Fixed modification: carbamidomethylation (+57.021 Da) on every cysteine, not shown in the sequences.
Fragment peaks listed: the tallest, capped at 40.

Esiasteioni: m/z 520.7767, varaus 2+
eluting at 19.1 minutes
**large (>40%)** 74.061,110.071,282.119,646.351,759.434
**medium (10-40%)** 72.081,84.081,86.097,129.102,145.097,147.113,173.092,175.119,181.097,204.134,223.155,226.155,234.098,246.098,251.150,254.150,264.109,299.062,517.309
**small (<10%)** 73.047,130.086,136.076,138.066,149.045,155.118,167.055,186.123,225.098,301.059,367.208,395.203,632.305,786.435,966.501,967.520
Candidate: GSHLESLAAR
How sure: probable
Chemical formula: C43H73N15O15
Monoisotopic mass: 1039.5411 Da
Error: -2.1 ppm
Explained intensity: 52%
Cleavages seen: 4 of 9
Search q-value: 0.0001
Source protein: L-seryl-tRNA(Sec) selenium transferase (selA, P0A822)
Position in protein: 418-427
Species: Escherichia coli
Measured neutral mass: 1039.539 Da
Order not fixed by the main ion series: G1-H3, S6-A9
Interpreted peaks:
86.097: imm(L/I)
110.071: imm(H)
175.119: y1
223.155: int(HL-CO)
225.098: int(SH)
251.150: int(HL)
264.109: b3-H2O
282.119: b3
367.208: a4
395.203: b4
517.309: y5
646.351: y6
759.434: y7
966.501: y9-NH3

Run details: Source organism: Escherichia coli. Sample details: run type: fraction series; material: cells; pool: peptides of all growth temperatures (37°C and 42°C); extract: high pH reversed-phase peptide fraction. Protease: trypsin. Recorded on Q Exactive.